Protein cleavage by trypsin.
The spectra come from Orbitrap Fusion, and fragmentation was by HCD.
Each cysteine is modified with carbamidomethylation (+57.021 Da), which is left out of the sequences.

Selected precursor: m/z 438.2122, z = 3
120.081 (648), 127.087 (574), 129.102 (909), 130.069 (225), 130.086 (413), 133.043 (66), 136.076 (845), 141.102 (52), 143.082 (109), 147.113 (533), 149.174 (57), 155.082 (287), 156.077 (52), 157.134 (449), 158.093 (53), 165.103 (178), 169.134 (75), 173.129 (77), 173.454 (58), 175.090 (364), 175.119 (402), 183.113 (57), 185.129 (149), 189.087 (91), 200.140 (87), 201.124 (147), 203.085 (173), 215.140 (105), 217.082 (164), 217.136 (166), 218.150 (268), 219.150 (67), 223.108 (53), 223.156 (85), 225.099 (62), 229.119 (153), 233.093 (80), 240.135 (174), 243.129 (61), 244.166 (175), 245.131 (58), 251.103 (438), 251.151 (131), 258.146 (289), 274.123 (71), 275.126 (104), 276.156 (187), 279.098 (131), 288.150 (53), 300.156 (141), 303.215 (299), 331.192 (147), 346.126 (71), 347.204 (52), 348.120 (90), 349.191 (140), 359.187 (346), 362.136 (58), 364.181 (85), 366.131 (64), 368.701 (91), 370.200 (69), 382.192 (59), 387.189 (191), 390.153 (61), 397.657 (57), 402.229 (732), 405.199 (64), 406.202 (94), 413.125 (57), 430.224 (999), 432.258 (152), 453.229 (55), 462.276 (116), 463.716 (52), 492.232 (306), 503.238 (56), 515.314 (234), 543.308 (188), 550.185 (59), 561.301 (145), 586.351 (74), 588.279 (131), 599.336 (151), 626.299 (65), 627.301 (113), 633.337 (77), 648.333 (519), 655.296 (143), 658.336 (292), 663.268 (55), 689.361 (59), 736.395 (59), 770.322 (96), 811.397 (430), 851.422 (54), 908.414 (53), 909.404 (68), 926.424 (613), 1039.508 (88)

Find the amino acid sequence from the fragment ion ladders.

The precursor ion (m/z 438.2122, charge 3+) has a neutral mass of 1311.615 Da.

y-ion ladder, read starting at the C-terminus, from H2O plus a proton (19.018):
y1 147.113: +128.095 = K
y2 276.156: +129.043 = E
y3 405.199: +129.043 = E
y4 492.232: +87.033 = S
y5 655.296: +163.064 = Y
y6 770.322: +115.026 = D
What is left from the last y ion to MH+: 542.30 = a gap of unknown composition

b ladder as read from the N-terminus, with a proton (1.007) as the base:
b2 288.150: +287.143 = a gap that fits M + R, or T + W (order open)
b3 359.187: +71.037 = A
b4 430.224: +71.037 = A
b5 543.308: +113.084 = L/I
b6 658.336: +115.028 = D

These singly charged ions give only part of the sequence: [287.143]AALDYSEEK. Mass does not tell L from I, so L stands for either.

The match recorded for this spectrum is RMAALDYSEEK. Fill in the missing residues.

RM weighs 287.142, for the gap of 287.143.
Whole peptide: calculated 1311.613 Da, measured 1311.615.

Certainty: 99%
Fragment assignments: 430.224 (b4); 129.102 (y1-H2O); 136.076 (Y immonium); 402.229 (a4); 147.113 (y1); 130.086 (y1-NH3); 359.187 (b3); 492.232 (y4); 658.336 (b6); 258.146 (y2-H2O); 515.314 (a5); 130.069 (y2-NH3 2+); 387.189 (y3-H2O); 543.308 (b5); 276.156 (y2); 331.192 (a3); 655.296 (y5); 300.156 (internal-ALD); 770.322 (y6); 348.120 (internal-DYS-H2O); 346.126 (internal-SEE); 274.123 (internal-MAA); 405.199 (y3); 366.131 (internal-DYS); 288.150 (b2)